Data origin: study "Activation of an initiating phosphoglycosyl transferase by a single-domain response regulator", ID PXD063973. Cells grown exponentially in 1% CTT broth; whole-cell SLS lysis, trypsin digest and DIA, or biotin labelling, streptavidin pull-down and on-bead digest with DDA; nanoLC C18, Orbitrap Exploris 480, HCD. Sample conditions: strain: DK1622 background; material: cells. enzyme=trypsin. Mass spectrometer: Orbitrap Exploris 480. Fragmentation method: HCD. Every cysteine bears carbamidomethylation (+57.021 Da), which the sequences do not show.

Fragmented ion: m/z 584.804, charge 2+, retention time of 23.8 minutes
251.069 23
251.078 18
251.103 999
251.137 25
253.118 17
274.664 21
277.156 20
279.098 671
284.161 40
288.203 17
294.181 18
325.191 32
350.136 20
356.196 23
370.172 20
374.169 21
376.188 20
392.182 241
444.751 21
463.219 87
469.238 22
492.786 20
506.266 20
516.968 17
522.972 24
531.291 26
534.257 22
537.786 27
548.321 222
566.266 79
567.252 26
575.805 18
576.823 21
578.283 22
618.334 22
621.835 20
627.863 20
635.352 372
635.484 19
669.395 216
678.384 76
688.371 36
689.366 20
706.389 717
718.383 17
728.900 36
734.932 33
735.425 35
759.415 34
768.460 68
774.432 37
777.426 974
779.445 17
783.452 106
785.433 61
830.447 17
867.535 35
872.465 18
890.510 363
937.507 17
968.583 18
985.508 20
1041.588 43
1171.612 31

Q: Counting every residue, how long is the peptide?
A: 10 amino acid residues.

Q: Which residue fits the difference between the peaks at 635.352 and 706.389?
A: The peaks are 71.037 apart, matching alanine (A) with residue mass 71.037.

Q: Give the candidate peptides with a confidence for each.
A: DYLAASPYIR [firm]

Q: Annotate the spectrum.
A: a2 (251.103) | internal-YL (277.156) | b2 (279.098) | y2 (288.203) | b3-H2O (374.169) | b3 (392.182) | b4 (463.219) | y4-NH3 (531.291) | b5 (534.257) | y4 (548.321) | prec-H2O(2+) (575.805) | y5 (635.352) | y6-NH3 (689.366) | y6 (706.389) | y7-H2O (759.415) | y7 (777.426) | y8 (890.510)